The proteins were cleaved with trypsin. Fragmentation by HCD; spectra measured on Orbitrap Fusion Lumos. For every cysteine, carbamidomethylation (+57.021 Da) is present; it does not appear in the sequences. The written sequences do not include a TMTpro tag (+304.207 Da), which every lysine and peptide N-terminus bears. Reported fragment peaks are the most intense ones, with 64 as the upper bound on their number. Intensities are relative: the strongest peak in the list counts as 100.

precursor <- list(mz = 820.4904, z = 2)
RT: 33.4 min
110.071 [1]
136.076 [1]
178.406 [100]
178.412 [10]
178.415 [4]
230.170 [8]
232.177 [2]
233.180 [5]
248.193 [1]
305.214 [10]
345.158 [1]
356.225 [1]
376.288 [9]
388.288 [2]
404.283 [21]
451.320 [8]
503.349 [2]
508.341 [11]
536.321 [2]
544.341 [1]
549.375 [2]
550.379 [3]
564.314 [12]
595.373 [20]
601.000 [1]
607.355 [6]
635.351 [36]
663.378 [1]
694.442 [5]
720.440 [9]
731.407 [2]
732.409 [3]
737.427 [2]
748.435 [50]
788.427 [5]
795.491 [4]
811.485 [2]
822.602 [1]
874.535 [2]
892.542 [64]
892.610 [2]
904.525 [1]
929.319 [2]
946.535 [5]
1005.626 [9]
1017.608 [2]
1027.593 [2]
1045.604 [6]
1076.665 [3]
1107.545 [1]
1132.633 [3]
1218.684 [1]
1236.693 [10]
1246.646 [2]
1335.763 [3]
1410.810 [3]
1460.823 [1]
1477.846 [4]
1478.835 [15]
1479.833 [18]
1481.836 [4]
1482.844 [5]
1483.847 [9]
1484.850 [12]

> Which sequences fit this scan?
  VCALPTVSGK (very strong)

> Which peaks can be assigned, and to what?
y6 (892.542), b4 (748.435), b3 (635.351), b1 (404.283), y3 (595.373), b2 (564.314), y2 (508.341), tag ion (305.214), y9 (1236.693), a4 (720.440), y7 (1005.626), a1 (376.288), y1 (451.320), a3 (607.355), b7 (1045.604), b6 (946.535), y4 (694.442), y5 (795.491), y8 (1076.665), b8 (1132.633), a2 (536.321), y6-H2O (874.535), b7-H2O (1027.593), a7 (1017.608), p-H2O^2+ (811.485), internal-CAL (345.158), y9-H2O (1218.684)

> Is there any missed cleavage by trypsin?
Missed cleavages: none.

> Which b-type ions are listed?
b1, b2, b3, b4, b6, b7 and b8.

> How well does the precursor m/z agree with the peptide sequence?
A theoretical m/z of 820.4885 puts the error at +2.3 ppm.